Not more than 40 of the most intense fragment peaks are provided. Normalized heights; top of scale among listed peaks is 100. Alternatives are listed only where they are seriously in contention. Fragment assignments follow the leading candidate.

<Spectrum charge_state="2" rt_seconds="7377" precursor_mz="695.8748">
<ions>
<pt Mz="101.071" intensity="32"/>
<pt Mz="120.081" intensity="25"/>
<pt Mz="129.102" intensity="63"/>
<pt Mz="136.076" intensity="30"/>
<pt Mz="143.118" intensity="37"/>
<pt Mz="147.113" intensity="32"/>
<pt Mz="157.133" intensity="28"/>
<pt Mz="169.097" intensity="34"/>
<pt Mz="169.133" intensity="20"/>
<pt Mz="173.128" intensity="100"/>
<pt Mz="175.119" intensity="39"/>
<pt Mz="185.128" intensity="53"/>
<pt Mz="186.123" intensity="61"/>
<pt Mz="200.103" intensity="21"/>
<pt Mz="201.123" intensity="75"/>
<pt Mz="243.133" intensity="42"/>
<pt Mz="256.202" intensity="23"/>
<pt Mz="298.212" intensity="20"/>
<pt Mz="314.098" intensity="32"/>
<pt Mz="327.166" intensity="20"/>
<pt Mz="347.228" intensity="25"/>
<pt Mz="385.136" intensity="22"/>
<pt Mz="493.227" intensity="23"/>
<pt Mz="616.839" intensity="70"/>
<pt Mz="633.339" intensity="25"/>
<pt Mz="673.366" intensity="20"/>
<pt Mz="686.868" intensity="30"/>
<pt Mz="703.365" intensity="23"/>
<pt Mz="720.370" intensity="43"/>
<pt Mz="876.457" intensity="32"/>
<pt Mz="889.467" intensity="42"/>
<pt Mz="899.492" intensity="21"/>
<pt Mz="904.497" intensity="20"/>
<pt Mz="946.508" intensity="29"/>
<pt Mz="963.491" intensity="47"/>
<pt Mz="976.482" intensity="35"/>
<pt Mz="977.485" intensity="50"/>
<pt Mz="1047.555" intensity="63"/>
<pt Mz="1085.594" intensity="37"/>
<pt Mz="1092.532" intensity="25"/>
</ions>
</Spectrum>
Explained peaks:
175.12	y1
633.34	y5
720.37	y6
876.46	y8
963.49	y9
1092.53	y10
185.13	b2
298.21	b3
899.49	y9-CH4SO
157.13	a2
Matches:
* ALLESGVSPM(+15.99)TLR selected as M+1: 0.90
Chemical formula: C59H104N16O20S | Monoisotopic mass: 1388.7334 Da

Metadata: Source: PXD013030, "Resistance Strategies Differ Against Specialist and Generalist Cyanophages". The peptides result from digestion with trypsin. Measured on Q Exactive (HCD).